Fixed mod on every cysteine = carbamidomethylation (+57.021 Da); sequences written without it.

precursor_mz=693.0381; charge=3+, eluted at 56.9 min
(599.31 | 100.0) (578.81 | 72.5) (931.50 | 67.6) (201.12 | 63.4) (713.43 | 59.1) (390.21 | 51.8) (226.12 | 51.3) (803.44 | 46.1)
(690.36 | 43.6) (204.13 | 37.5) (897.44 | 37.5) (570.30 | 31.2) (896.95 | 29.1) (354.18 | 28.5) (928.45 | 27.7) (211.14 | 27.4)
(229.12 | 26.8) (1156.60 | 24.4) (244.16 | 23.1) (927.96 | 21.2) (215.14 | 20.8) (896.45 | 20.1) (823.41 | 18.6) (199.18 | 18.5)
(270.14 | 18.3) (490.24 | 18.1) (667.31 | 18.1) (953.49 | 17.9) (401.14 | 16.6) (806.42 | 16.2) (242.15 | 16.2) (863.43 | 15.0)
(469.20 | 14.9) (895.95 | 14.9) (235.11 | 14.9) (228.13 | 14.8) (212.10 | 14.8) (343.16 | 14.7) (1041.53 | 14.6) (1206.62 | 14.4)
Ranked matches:
#1 DLQQQTVTLQNYATVVQK: 40%
#2 TISRGPNFCVALTTVRQR with an M+1 precursor: 5%
Observed mass: 2076.092 Da
Assignments (best match): a2 201.12 | b2 229.12 | b8-H2O 896.45 | b8-NH3 897.44

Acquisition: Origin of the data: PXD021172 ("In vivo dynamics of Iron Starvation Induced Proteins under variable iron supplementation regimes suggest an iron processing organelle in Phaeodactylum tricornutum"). Organism: Phaeodactylum tricornutum. The sample: material: cells. Proteins were digested with trypsin. Spectrometer: Q Exactive Plus.